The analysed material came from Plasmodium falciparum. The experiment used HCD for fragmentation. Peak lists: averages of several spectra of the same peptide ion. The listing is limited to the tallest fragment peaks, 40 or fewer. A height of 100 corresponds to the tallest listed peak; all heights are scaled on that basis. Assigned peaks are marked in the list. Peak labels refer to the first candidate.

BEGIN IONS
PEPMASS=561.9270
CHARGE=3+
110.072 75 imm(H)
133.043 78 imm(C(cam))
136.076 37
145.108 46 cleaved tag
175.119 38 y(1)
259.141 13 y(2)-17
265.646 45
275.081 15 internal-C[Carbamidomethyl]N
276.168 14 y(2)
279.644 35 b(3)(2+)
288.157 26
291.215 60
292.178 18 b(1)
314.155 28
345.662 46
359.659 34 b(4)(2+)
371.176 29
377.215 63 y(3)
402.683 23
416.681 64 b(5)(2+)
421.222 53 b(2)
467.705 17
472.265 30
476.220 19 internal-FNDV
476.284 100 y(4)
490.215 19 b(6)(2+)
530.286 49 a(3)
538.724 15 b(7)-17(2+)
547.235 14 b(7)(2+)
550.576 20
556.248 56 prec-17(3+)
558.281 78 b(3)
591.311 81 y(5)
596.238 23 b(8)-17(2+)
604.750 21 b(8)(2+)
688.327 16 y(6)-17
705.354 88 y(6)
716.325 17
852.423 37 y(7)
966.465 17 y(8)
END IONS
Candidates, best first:
1. [iTRAQ4plex]-FEHC[Carbamidomethyl]NFNDVTTR - secure, 99%
Modified residues: an iTRAQ 4-plex tag on the N-terminus and carbamidomethylation on C4
Molecular formula: C69[13C]3H106N21[15N]O23S
Theoretical neutral mass: 1682.7593 Da
Bond coverage: 11 of 11